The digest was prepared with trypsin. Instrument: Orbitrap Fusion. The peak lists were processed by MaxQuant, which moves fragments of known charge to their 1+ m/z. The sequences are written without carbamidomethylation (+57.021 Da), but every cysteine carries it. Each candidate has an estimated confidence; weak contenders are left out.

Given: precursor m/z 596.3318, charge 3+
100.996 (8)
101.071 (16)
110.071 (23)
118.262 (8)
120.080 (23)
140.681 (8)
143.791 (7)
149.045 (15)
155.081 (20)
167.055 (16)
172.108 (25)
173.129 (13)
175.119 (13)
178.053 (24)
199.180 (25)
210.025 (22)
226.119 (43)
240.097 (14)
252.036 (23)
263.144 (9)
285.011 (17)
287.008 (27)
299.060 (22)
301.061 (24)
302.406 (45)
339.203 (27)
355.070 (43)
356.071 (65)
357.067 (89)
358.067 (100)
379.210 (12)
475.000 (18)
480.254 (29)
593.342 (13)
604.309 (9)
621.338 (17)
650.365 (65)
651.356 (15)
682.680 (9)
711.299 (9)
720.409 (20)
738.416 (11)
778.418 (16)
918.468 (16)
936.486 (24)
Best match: QAPQLTVLGTQGLTGFR
Confidence: 0.99
Mods: none; Formula: C79H131N23O24; Intensity explained: 28%; Cleavages seen: 8 of 16; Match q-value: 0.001; Order taken from the database: Q1-V7, G9-T10, G15-F16
Fragment ions: a(1)+ = 101.071, immonium F = 120.080, a(2)+ = 172.108, y(1)+ = 175.119, internal PQL = 339.203, y(3)+ = 379.210, y(4)+ = 480.254, y(5)+ = 593.342, b(6)-H2O+ = 621.338, y(6)+ = 650.365, b(7)-H2O+ = 720.409, b(7)+ = 738.416, y(7)+ = 778.418, y(9)+ = 936.486